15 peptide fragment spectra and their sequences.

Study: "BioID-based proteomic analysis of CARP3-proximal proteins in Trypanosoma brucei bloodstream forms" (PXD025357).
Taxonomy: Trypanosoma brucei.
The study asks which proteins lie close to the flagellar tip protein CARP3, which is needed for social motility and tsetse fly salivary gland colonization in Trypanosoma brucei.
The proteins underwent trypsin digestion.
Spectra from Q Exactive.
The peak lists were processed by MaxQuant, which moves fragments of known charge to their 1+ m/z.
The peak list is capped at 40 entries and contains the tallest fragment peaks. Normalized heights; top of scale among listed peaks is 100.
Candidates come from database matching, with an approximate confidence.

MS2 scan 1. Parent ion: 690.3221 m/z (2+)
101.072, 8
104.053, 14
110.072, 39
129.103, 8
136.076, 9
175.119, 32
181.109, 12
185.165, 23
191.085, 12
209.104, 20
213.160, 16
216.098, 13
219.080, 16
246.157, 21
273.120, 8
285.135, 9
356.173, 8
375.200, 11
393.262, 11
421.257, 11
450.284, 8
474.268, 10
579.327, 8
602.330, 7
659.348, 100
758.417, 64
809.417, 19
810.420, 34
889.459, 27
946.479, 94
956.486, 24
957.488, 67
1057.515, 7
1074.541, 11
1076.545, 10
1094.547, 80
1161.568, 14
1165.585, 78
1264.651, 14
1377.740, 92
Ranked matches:
  MSSQGMVGQVEAR	firm, 99%
Theoretical neutral mass: 1378.6333 Da | Precursor neutral mass: 1378.630 Da
Marked peaks:
  175.119 y1
  246.157 y2
  375.200 y3
  474.268 y4
  602.330 y5
  659.348 y6
  758.417 y7
  889.459 y8
  946.479 y9
  1074.541 y10
  1161.568 y11
  219.080 b2
  1057.515 y10-NH3
  191.085 a2
  216.098 internal SQ
  273.120 internal SQG
  101.072 imm. Q
  104.053 imm. M

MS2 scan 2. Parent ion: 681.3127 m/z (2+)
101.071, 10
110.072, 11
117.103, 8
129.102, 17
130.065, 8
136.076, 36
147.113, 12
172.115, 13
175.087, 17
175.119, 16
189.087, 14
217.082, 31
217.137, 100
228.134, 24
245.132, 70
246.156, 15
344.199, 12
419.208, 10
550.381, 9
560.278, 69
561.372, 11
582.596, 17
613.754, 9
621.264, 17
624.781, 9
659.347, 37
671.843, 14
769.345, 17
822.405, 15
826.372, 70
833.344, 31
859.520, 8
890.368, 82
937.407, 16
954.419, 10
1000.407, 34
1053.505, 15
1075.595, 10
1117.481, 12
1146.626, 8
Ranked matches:
  MIVQGPDSDM(+15.99)PR	firm, 99%
Theoretical neutral mass: 1360.6115 Da | Precursor neutral mass: 1360.611 Da
Marked peaks:
  175.119 y1
  419.208 y3
  621.264 y5
  833.344 y7
  890.368 y8
  1117.481 y10
  245.132 b2
  344.199 b3
  769.345 y7-CH4SO
  826.372 y8-CH4SO
  1000.407 y9-H2O
  217.137 a2
  228.134 internal VQ
  101.071 imm. Q

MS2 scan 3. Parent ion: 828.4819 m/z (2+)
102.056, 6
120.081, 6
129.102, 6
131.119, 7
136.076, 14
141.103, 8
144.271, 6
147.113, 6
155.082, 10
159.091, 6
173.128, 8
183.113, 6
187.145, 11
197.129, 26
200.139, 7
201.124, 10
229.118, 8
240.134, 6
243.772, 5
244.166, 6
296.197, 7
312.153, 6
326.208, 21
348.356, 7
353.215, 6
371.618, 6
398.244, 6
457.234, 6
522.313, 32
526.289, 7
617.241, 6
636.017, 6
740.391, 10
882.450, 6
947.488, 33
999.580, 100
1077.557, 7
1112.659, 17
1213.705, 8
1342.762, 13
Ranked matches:
  LTVETLGGDALAAALLK	good, 90%
Theoretical neutral mass: 1654.9505 Da | Precursor neutral mass: 1654.949 Da
Marked peaks:
  147.113 y1
  999.580 y11
  1112.659 y12
  1213.705 y13
  1342.762 y14
  129.102 y1-H2O
  197.129 b2-H2O
  296.197 b3-H2O
  526.289 b5-H2O
  187.145 a2
  173.128 internal TV-CO
  183.113 internal TV-H2O
  201.124 internal TV
  229.118 internal VE
  102.056 imm. E

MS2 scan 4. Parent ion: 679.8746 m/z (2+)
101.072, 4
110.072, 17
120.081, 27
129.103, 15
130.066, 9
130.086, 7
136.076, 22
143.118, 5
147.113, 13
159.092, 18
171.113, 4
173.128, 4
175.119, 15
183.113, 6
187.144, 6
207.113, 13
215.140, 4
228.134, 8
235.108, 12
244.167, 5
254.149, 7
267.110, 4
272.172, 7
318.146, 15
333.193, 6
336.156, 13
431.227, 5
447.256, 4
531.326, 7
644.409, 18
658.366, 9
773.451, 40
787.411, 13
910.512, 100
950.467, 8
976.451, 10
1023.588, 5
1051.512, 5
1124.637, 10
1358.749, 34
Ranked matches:
  SFTIHELTAALR	firm, 99%
Theoretical neutral mass: 1357.7354 Da | Precursor neutral mass: 1357.735 Da
Marked peaks:
  175.119 y1
  531.326 y5
  644.409 y6
  773.451 y7
  910.512 y8
  1023.588 y9
  1124.637 y10
  235.108 b2
  336.156 b3
  318.146 b3-H2O
  431.227 b4-H2O
  207.113 a2
  1358.749 prec
  187.144 internal TI-CO
  215.140 internal TI
  267.110 internal HE
  110.072 imm. H
  120.081 imm. F

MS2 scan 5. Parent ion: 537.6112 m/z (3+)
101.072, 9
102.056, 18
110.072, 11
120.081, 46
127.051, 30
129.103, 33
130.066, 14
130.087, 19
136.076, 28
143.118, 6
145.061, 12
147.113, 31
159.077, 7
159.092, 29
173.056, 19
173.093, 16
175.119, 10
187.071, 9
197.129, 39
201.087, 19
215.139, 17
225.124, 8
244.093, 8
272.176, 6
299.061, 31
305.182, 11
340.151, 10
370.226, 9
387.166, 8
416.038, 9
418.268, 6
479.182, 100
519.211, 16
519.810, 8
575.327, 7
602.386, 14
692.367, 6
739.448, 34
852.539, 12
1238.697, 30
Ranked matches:
  GDAEAEWIHALISAK	firm, 99%
Theoretical neutral mass: 1609.8100 Da | Precursor neutral mass: 1609.812 Da
Marked peaks:
  147.113 y1
  305.182 y3
  418.268 y4
  602.386 y6
  739.448 y7
  370.226 y7(2+)
  852.539 y8
  519.810 y9(2+)
  1238.697 y11
  173.056 b2
  244.093 b3
  129.103 y1-H2O
  130.087 y1-NH3
  575.327 y10-H2O(2+)
  145.061 a2
  387.166 internal AEW
  102.056 imm. E
  110.072 imm. H
  159.092 imm. W

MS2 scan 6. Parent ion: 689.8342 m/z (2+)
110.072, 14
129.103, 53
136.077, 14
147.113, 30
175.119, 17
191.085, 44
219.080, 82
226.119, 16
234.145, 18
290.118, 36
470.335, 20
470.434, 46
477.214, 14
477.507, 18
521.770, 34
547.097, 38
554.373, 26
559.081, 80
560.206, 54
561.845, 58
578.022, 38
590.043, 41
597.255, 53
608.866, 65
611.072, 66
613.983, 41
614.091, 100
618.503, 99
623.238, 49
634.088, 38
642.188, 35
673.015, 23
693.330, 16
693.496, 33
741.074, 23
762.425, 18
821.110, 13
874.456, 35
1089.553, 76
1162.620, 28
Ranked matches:
  M(+15.99)AASQSSQGPALSK	good, 90%
Theoretical neutral mass: 1377.6558 Da | Precursor neutral mass: 1377.654 Da
Marked peaks:
  147.113 y1
  234.145 y2
  874.456 y9
  1089.553 y11
  219.080 b2
  290.118 b3
  129.103 y1-H2O
  226.119 b3-CH4SO
  191.085 a2

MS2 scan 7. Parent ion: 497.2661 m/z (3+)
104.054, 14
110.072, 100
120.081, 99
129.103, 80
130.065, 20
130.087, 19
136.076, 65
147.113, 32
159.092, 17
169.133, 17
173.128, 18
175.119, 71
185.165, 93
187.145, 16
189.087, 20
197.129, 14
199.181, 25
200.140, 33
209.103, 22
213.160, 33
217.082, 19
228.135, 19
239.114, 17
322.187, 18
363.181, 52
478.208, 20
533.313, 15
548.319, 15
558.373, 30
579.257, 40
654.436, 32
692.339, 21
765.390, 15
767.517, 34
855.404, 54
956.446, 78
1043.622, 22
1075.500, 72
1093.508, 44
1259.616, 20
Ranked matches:
  VLLAHTYLTDMGR	firm, 99%
Theoretical neutral mass: 1488.7759 Da | Precursor neutral mass: 1488.776 Da
Marked peaks:
  175.119 y1
  363.181 y3
  478.208 y4
  579.257 y5
  692.339 y6
  855.404 y7
  956.446 y8
  1093.508 y9
  213.160 b2
  1075.500 y9-H2O
  1259.616 y11-H2O
  185.165 a2
  189.087 internal TD-CO
  209.103 internal AH
  217.082 internal TD
  239.114 internal HT
  322.187 internal LAH
  104.054 imm. M
  110.072 imm. H
  136.076 imm. Y

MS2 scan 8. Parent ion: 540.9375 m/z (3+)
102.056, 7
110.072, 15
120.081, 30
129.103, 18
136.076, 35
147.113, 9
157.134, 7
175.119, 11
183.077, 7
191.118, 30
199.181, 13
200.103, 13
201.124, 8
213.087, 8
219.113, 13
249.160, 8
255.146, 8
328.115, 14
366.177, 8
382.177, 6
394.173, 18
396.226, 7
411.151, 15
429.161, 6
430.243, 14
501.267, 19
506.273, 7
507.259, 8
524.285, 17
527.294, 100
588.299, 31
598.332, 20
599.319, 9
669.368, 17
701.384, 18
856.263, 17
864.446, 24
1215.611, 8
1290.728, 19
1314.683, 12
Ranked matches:
  QGGPALPDDTAAPSAPR	good, 90%
Theoretical neutral mass: 1619.7903 Da | Precursor neutral mass: 1619.791 Da
Marked peaks:
  175.119 y1
  430.243 y4
  527.294 y5
  598.332 y6
  669.368 y7
  524.285 b6
  255.146 y2-NH3
  394.173 b5-NH3
  506.273 b6-H2O
  507.259 b6-NH3
  328.115 internal PDD
  429.161 internal PDDT

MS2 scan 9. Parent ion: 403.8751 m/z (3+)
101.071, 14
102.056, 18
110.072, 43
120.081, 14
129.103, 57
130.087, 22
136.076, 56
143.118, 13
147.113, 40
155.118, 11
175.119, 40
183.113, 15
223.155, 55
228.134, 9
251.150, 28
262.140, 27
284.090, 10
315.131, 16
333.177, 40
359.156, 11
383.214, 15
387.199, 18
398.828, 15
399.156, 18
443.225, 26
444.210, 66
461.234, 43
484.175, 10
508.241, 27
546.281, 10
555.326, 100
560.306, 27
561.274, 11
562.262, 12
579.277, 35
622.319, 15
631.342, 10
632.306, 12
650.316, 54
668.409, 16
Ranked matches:
  KYTDAAVQADK	firm, 99%
Theoretical neutral mass: 1208.6037 Da | Precursor neutral mass: 1208.603 Da
Marked peaks:
  147.113 y1
  262.140 y2
  333.177 y3
  461.234 y4
  560.306 y5
  631.342 y6
  508.241 b4
  579.277 b5
  650.316 b6
  129.103 y1-H2O
  130.087 y1-NH3
  443.225 y4-H2O
  444.210 y4-NH3
  632.306 b6-H2O
  622.319 a6
  228.134 internal VQ
  315.131 internal QAD
  359.156 internal TDAA
  101.071 imm. Q
  136.076 imm. Y

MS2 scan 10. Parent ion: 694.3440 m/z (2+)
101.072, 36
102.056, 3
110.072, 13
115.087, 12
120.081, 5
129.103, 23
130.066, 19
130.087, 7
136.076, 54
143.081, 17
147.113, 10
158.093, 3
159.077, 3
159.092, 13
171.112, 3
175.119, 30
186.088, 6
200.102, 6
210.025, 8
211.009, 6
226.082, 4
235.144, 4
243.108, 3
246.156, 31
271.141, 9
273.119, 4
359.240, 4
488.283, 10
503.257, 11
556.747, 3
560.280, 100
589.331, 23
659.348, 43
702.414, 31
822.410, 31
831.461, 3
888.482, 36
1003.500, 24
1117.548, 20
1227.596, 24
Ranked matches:
  AAQNDGELTELAR	firm, 99%
Theoretical neutral mass: 1386.6739 Da | Precursor neutral mass: 1386.673 Da
Marked peaks:
  175.119 y1
  246.156 y2
  359.240 y3
  488.283 y4
  589.331 y5
  702.414 y6
  831.461 y7
  888.482 y8
  1003.500 y9
  1117.548 y10
  143.081 b2
  271.141 b3
  158.093 y1-NH3
  1227.596 y11-H2O
  115.087 a2
  101.072 imm. Q
  102.056 imm. E

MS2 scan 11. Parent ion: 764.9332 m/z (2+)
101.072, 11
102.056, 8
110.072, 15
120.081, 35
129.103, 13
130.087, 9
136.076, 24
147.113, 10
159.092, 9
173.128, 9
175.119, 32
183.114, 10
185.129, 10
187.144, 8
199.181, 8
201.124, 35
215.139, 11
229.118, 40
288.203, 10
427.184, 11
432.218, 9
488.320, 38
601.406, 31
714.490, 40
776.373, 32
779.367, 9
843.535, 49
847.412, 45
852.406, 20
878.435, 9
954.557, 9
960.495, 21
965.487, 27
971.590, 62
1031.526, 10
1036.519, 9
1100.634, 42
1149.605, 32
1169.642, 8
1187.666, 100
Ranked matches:
  LDISEQELLSLLR	firm, 99%
Theoretical neutral mass: 1527.8508 Da | Precursor neutral mass: 1527.852 Da
Marked peaks:
  175.119 y1
  288.203 y2
  488.320 y4
  601.406 y5
  714.490 y6
  843.535 y7
  971.590 y8
  1100.634 y9
  1187.666 y10
  229.118 b2
  954.557 y8-NH3
  201.124 a2
  101.072 imm. Q
  102.056 imm. E

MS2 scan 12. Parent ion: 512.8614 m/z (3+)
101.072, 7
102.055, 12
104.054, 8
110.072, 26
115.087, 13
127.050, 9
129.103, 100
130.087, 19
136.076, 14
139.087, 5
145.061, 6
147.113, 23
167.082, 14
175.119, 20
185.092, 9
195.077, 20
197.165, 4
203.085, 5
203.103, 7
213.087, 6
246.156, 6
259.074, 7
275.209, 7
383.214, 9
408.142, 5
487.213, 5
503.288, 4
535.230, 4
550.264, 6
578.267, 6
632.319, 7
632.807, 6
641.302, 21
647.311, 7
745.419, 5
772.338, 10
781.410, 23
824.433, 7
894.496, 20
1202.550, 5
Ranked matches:
  EM(+15.99)GDDGGSMEEHAR	good, 90%
Theoretical neutral mass: 1535.5617 Da | Precursor neutral mass: 1535.562 Da
Marked peaks:
  175.119 y1
  246.156 y2
  383.214 y3
  641.302 y5
  772.338 y6
  487.213 y9(2+)
  213.087 b2-CH4SO
  259.074 b2-H2O
  102.055 a1
  104.054 imm. M
  110.072 imm. H

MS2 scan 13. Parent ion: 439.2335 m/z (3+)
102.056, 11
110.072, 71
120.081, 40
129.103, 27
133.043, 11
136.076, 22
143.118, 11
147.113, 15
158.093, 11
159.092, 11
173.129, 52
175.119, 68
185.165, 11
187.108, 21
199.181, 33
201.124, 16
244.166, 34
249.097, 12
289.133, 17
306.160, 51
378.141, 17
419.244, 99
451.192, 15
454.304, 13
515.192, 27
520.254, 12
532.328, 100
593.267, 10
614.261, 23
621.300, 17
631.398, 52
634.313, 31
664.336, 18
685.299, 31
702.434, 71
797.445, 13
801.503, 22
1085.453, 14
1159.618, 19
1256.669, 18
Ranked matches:
  M(+15.99)TEHVAVLLMR	firm, 99%
Theoretical neutral mass: 1314.6788 Da | Precursor neutral mass: 1314.679 Da
Marked peaks:
  175.119 y1
  306.160 y2
  419.244 y3
  532.328 y4
  631.398 y5
  702.434 y6
  801.503 y7
  515.192 b4
  614.261 b5
  685.299 b6
  158.093 y1-NH3
  289.133 y2-NH3
  451.192 b4-CH4SO
  249.097 b4-H2O(2+)
  621.300 b6-CH4SO
  102.056 imm. E
  110.072 imm. H

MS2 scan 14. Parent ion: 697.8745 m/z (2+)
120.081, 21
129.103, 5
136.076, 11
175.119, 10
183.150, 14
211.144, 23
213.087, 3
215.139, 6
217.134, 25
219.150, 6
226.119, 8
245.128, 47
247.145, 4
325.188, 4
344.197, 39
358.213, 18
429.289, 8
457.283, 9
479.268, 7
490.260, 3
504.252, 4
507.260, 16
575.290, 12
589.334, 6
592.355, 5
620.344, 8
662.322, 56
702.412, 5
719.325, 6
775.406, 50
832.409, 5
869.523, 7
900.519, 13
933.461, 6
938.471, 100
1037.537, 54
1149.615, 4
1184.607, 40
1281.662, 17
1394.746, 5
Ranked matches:
  IPFVYISANSGAR	firm, 99%
Theoretical neutral mass: 1393.7354 Da | Precursor neutral mass: 1393.734 Da
Marked peaks:
  175.119 y1
  504.252 y5
  575.290 y6
  662.322 y7
  775.406 y8
  938.471 y9
  1037.537 y10
  1184.607 y11
  1281.662 y12
  211.144 b2
  358.213 b3
  457.283 b4
  620.344 b5
  183.150 a2
  429.289 a4
  1394.746 prec
  217.134 internal PF-CO
  219.150 internal FV-CO
  245.128 internal PF
  247.145 internal FV
  344.197 internal PFV
  507.260 internal PFVY
  120.081 imm. F
  136.076 imm. Y

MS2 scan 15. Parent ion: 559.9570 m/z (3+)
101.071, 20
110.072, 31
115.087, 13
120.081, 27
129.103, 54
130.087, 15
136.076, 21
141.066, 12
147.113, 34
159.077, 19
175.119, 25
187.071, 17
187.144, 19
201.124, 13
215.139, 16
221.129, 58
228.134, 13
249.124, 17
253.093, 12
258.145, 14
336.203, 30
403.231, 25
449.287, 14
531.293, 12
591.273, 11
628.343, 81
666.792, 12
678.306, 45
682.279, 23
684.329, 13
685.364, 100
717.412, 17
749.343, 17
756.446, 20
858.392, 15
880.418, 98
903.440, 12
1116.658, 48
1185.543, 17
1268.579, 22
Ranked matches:
  VVHLSDNDLGPQGAQK	firm, 99%
Theoretical neutral mass: 1676.8482 Da | Precursor neutral mass: 1676.849 Da
Marked peaks:
  147.113 y1
  403.231 y4
  531.293 y5
  628.343 y6
  685.364 y7
  336.203 b3
  449.287 b4
  880.418 b8
  129.103 y1-H2O
  130.087 y1-NH3
  258.145 y2-NH3
  201.124 internal LS
  101.071 imm. Q
  110.072 imm. H